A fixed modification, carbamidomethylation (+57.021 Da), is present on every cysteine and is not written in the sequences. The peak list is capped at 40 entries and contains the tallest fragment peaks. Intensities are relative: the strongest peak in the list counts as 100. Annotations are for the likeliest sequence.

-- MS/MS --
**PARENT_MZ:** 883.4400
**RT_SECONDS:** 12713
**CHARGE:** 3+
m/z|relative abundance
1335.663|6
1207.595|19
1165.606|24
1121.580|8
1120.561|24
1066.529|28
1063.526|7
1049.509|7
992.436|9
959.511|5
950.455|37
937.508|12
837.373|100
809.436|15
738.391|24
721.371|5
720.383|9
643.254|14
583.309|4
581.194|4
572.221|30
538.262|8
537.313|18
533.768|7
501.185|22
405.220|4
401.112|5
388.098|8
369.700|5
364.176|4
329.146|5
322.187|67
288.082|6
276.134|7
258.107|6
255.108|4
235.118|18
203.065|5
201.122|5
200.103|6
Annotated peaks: 322.187 y2, 538.262 y4, 837.373 y7, 950.455 y8, 1120.561 y10, 1207.595 y11, 1335.663 y12, 235.118 b2, 738.391 b7, 369.700 b7^2, 809.436 b8, 405.220 b8^2, 1066.529 b10, 533.768 b10^2, 1165.606 b11, 583.309 b11^2, 364.176 b3-18, 720.383 b7-18, 1049.509 b10-17, 200.103 internal AQ, 203.065 internal SD, 258.107 internal QE, 276.134 internal FQ, 329.146 internal AQE
Ranked matches:
#1 HPFASVVAQEVFQSGIIPSDTDFR picked at isotope +1 | 90%
Modifications: none
Theoretical neutral mass: 2646.3078 Da
Backbone bonds with an ion: 12 of 23
Source protein: Endoplasmic reticulum metallopeptidase 1 (ERMP1, Q7Z2K6)
Organism: Homo sapiens
Observed mass: 2647.298 Da (M+1 peak)
Residues whose order the peaks leave open: H1-P2, F3-V7, Q9-E10, G15-I16, P18-D20, T21-D22, F23-R24

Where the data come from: The material is from Homo sapiens. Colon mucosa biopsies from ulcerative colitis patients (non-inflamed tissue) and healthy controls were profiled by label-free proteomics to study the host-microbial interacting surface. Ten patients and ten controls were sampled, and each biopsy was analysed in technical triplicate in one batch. The sample: material: colon mucosa biopsy (sigmoid); clinical group: healthy control; method: nanoLC C18, Q Exactive Plus, positive DDA, label-free. Cleaved with trypsin. MS2 fragmentation method: HCD.